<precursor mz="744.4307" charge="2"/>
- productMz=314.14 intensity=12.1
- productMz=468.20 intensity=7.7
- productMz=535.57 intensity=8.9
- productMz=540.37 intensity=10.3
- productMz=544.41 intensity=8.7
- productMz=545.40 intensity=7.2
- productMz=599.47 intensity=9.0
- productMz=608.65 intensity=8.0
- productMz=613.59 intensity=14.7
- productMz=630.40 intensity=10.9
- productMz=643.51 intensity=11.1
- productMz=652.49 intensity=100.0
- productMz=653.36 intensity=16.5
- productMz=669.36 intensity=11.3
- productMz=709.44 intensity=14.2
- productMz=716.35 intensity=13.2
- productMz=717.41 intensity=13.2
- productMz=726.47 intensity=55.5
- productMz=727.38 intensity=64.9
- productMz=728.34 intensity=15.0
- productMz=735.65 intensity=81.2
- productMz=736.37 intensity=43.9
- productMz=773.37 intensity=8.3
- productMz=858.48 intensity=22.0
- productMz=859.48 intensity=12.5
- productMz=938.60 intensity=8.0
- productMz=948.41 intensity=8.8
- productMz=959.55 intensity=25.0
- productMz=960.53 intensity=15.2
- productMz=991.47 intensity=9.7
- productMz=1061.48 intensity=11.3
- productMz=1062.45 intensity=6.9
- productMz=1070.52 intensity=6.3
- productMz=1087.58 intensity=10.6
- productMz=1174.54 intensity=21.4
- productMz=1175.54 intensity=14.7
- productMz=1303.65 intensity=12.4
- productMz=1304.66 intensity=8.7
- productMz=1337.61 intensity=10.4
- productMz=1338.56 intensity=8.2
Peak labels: 314.14 (y2); 540.37 (y4); 669.36 (y5); 858.48 (y7); 959.55 (y8); 1087.58 (y9); 544.41 (y9²⁺); 1303.65 (y11); 652.49 (y11²⁺); 948.41 (b9); 1061.48 (b10); 1174.54 (b11); 1337.61 (b12); 1070.52 (y9-NH3); 643.51 (y11-H2O²⁺); 735.65 (parent-H2O²⁺); 736.37 (parent-NH3²⁺); 859.48 (y7+i); 960.53 (y8+i); 1062.45 (b10+i); 1175.54 (b11+i); 1304.66 (y11+i); 1338.56 (b12+i)
ID: AISEQTGK(+4)ELLYK(+4)
Assignment confidence: confident, 98%
Cleavages seen: 9 of 12
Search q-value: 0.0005
Protein: ATP-citrate synthase (ACLY, P53396)
Location: 5-17
Organism: Homo sapiens
Observed mass: 1486.847 Da

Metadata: Sample origin: Homo sapiens. Conditions of this sample: strain: 293T; material: cell lysate; extract: streptavidin affinity purification. enzyme=trypsin. Run on LTQ Orbitrap Velos. Fragments were measured at unit resolution, so match them within 0.5 m/z.